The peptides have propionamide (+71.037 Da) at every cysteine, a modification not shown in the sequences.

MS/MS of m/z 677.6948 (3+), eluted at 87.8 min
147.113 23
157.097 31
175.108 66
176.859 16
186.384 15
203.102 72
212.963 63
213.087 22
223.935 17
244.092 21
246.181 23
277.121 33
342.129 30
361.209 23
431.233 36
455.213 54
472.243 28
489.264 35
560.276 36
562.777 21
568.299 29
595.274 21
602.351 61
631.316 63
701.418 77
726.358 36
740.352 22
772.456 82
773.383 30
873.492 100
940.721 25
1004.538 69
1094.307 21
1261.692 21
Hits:
  TTPDELLSAVMTAVLQDVK: 99%
PTMs: none; Precursor error: +1.0 ppm; Explained intensity: 63%; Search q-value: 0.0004; Organism: Bos taurus; Residues whose order the peaks leave open: P3-L7, S8-V10
Fragment assignments:
147.113  y1
175.108  a2
203.102  b2
213.087  internal PD
244.092  internal QD
246.181  y2
342.129  internal PDE
361.209  y3
455.213  internal PDEL
472.243  y4-NH3
489.264  y4
568.299  internal PDELL
602.351  y5
701.418  y6
772.456  y7
873.492  y8
1004.538  y9
1261.692  y12

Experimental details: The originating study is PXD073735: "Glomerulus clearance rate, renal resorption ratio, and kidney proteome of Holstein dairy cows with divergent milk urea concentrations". Biological source: Bos taurus. Conditions of this sample: strain: German Holstein; material: kidney cortex and medulla; medium: total mixed ration, 15% crude protein. Proteolysis was carried out with trypsin. Mass spectrometer used: Q Exactive HF.